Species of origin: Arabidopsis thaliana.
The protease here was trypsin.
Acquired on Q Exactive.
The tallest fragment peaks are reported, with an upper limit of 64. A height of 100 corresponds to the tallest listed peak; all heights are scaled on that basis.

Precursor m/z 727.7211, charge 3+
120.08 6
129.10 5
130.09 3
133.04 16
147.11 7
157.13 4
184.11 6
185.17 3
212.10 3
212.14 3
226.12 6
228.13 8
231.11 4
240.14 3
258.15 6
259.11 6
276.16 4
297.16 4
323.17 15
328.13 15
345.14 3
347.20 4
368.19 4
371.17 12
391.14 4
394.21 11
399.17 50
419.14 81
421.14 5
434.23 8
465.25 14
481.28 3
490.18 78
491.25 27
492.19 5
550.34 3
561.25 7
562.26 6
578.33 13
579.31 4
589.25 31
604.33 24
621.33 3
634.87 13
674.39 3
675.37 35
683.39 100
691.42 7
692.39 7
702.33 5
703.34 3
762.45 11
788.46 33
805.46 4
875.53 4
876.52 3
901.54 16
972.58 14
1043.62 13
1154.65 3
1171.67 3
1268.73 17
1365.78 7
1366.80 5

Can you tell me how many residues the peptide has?
The peptide has 21 residues.

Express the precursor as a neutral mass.
The value is 2180.141 Da, the product of (m/z − 1.00728) and 3.

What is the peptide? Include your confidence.
(pyro)-QFC(cam)AVINPPQAAILAIGSAEK
How sure: firm

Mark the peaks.
120.08 [imm. F] | 129.10 [y1-H2O] | 130.09 [y1-NH3] | 133.04 [imm. C(cam)] | 147.11 [y1] | 184.11 [internal-NP-CO] | 212.10 [internal-NP] | 226.12 [internal-PQ] | 228.13 [internal-IN] | 231.11 [a2] | 258.15 [y2-H2O] | 259.11 [b2] | 276.16 [y2] | 297.16 [internal-PQA] | 323.17 [internal-PPQ] | 345.14 [internal-GSAE] | 347.20 [y3] | 368.19 [internal-PQAA] | 391.14 [a3] | 394.21 [internal-PPQA] | 419.14 [b3] | 434.23 [y4] | 465.25 [internal-PPQAA] | 481.28 [internal-PQAAI] | 490.18 [b4] | 491.25 [y5] | 561.25 [a5] | 578.33 [internal-PPQAAI] | 589.25 [b5] | 604.33 [y6] | 634.87 [y13++] | 674.39 [y14-H2O++] | 675.37 [y7] | 683.39 [y14++] | 702.33 [b6] | 788.46 [y8] | 901.54 [y9] | 972.58 [y10] | 1043.62 [y11] | 1154.65 [y12-NH3] | 1171.67 [y12] | 1268.73 [y13] | 1365.78 [y14]

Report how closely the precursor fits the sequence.
Error +5.3 ppm vs. calculated m/z 727.7173.